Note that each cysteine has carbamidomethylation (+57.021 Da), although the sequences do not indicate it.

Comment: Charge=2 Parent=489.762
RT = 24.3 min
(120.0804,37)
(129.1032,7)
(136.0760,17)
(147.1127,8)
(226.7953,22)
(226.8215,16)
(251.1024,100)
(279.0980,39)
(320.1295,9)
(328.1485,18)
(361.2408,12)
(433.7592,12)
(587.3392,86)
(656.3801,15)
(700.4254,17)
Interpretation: DYLPETIK
Assignment confidence: 0.98
Modified residues: none | Formula: C45H71N9O15 | Calculated monoisotopic mass: 977.5070 Da | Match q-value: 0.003 | Neutral mass: 977.509 Da | Order not fixed by the main ion series: D1-Y2, P4-E5, T6-I7
Ions assigned: [(147.1127, "y1"), (361.2408, "y3"), (587.3392, "y5"), (700.4254, "y6"), (279.0980, "b2"), (129.1032, "y1-H2O"), (251.1024, "a2"), (328.1485, "internal PET"), (136.0760, "imm. Y")]

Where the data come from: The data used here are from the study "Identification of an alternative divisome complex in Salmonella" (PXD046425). Taxon: Salmonella enterica subsp. enterica serovar Typhimurium str. SL1344. Conditions of this sample: strain: SL1344; material: membrane protein pull-down; genotype: deletion of PBP3SAL; medium: LB pH 4.6; time: mid-exponential phase; extract: NP-40 solubilised membrane proteins. Cleavage enzyme: trypsin. The measurements were made on Orbitrap Exploris 240.